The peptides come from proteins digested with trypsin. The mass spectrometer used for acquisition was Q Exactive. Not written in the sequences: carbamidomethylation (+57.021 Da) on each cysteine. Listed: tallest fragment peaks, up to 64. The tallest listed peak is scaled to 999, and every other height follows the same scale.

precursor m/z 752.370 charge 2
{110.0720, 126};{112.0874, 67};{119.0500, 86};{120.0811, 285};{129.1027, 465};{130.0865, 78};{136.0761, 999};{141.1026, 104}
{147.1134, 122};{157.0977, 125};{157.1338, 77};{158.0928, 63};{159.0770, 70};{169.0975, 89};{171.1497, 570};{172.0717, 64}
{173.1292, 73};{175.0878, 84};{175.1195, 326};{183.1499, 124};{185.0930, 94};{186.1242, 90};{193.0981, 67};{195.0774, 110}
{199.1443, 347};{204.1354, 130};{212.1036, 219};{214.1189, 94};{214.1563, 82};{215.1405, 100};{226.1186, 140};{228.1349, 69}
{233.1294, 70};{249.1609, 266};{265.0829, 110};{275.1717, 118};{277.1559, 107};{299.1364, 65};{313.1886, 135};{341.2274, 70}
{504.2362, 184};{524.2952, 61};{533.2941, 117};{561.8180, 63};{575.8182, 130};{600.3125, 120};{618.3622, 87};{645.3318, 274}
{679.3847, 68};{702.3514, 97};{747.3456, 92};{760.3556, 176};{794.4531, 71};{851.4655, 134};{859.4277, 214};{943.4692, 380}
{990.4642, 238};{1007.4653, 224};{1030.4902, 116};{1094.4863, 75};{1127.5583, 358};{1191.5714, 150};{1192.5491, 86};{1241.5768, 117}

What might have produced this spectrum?
VVNPSPYM[Oxidation]YYVR (high, 99%)

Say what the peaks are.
[(136.0761, "imm(Y)"), (171.1497, "a2"), (943.4692, "y7-CH4SO"), (1127.5583, "y9-CH4SO"), (199.1443, "b2"), (175.1195, "y1"), (1007.4653, "y7"), (504.2362, "y7++"), (1191.5714, "y9"), (313.1886, "b3"), (600.3125, "y4"), (747.3456, "y5"), (1094.4863, "y8"), (112.0874, "imm(R-NH3)"), (299.1364, "int. NPS"), (158.0928, "y1-NH3")]

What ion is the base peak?
The ion at m/z 136.0761 is imm(Y), corresponding to the immonium ion of tyrosine.

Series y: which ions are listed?
y1, y4, y5, y7, y8 and y9.

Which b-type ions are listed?
b2 and b3.